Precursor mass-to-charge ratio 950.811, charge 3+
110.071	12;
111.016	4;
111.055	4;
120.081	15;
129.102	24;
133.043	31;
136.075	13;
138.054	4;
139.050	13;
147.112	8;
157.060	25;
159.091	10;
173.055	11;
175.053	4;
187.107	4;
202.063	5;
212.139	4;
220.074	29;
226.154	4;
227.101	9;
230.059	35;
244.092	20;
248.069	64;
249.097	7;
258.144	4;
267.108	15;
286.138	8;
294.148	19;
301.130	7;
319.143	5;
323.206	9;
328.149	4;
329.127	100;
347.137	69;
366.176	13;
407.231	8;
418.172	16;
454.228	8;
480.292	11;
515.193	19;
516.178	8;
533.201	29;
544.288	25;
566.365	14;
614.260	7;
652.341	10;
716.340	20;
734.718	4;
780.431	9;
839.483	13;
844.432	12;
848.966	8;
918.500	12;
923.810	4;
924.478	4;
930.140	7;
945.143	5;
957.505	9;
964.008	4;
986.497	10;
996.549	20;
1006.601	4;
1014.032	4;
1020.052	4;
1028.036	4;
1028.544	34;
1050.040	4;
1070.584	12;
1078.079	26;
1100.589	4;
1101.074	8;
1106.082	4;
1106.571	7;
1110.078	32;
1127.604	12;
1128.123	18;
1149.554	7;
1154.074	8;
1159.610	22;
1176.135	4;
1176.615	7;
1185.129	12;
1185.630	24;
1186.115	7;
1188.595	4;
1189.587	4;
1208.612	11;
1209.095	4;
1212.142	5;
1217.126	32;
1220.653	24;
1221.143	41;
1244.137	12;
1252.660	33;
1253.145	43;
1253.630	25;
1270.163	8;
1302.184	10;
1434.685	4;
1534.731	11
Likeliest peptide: C(cam)SVADVYPFDRLEIDLLKGDHLM(ox)K (0.99)
Modified residues: carbamidomethylation on C1 and oxidation on M23; Molecular formula: C126H200N32O39S2; Calculated mass: 2849.4092 Da; Intensity explained: 63%; Bond coverage: 15 of 23; Protein match: Vascular cell adhesion protein 1 (VCAM1, P19320); Taxon: Homo sapiens; Residues the ladder does not order: C1-S2, P8-D10, R11-I14, D15-L16, G19-D20
What each peak is: y1 (147.112), y2 (294.148), y3 (407.231), y4 (544.288), y6 (716.340), y7 (844.432), y8 (957.505), y10 (1185.630), y14(2+) (848.966), y17(2+) (1028.544), y18(2+) (1110.078), y19(2+) (1159.610), y20(2+) (1217.126), y22(2+) (1302.184), b2 (248.069), b3 (347.137), b4 (418.172), b5 (533.201), b20(2+) (1154.074), y1-H2O (129.102), y4-CH4SO (480.292), y6-CH4SO (652.341), y7-CH4SO (780.431), y9-CH4SO (1006.601), y17-CH4SO(2+) (996.549), y18-CH4SO(2+) (1078.079), y18-H2O(2+) (1101.074), y20-CH4SO(2+) (1185.129), y20-NH3(2+) (1208.612), y21-NH3(2+) (1244.137), b2-H2O (230.059), b3-H2O (329.127), b5-H2O (515.193), b6-H2O (614.260), a1 (133.043), a2 (220.074), a3 (319.143), parent-NH3(3+) (945.143), internal GD (173.055), internal SV (187.107), internal SVA (258.144), internal VAD (286.138), internal DHL (366.176), H immonium (110.071), F immonium (120.081), Y immonium (136.075)

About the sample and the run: The sample under study is from Homo sapiens. The sample: material: urine; clinical group: healthy; extract: protein fraction (ultrafiltration retentate, digested); fraction: fraction 7-9; method: LC-MS/MS, Q Exactive. MS2 fragmentation method: HCD.